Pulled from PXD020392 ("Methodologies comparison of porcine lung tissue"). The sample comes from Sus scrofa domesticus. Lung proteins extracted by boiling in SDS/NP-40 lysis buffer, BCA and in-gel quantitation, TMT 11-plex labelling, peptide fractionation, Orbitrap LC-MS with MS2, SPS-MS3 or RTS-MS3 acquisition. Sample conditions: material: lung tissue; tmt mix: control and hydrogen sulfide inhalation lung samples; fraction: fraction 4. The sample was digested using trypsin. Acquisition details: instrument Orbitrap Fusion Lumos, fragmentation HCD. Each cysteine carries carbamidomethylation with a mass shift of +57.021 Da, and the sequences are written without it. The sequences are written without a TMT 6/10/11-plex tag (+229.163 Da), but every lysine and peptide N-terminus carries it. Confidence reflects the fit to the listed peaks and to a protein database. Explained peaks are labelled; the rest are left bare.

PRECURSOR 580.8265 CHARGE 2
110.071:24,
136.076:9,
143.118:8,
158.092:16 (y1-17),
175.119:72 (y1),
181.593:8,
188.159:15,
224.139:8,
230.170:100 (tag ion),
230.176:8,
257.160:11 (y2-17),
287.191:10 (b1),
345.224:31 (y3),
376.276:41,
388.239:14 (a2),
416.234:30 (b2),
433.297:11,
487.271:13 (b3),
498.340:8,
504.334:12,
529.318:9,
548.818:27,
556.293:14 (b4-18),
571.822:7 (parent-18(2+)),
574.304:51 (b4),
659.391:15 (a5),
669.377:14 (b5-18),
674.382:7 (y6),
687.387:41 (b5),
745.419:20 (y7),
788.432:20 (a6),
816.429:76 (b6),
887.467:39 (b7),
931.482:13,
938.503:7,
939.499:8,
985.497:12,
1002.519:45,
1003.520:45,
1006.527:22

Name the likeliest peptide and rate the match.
{"GEASLEAVR": 0.99}

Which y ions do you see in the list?
y1, y3, y6 and y7.

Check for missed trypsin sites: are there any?
Zero missed sites.

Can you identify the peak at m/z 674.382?
That's y6 at m/z 674.382, in other words the last 6 residues (SLEAVR), charge 1+.

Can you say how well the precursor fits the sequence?
Using the theoretical m/z of 580.8273, one obtains an error of -1.3 ppm.